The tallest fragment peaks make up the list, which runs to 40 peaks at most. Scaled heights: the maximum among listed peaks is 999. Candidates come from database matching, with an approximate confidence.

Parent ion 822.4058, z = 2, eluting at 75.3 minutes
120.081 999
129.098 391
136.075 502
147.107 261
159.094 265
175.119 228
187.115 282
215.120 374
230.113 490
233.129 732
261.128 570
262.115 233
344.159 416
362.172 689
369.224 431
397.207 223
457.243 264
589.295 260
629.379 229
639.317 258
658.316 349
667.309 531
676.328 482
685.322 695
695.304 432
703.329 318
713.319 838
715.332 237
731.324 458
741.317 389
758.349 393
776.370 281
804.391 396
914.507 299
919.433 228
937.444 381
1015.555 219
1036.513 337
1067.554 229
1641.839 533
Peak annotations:
| m/z | ion |
|---|---|
| 261.128 | b2+ +(+26)-AY |
| 362.172 | b3+ +T |
| 589.295 | b5+ +IN |
| 676.328 | b6+ +S |
| 937.444 | b8+ +FN |
| 1036.513 | b9+ +V |
| 804.391 | y7-NH3+ |
| 344.159 | b3-H2O+ |
| 457.243 | b4-H2O+ |
| 658.316 | b6-H2O+ |
| 919.433 | b8-H2O+ |
| 233.129 | a2+ |
| 230.113 | internal-TQ |
| 120.081 | immonium F |
| 136.075 | immonium Y |
Top hit: (+26)-AYTINSFNVTQFNV
Conf.: 0.40
Close rivals: other, 0.60
Precursor neutral mass: 1642.797 Da

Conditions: Proteins were cut into peptides with trypsin.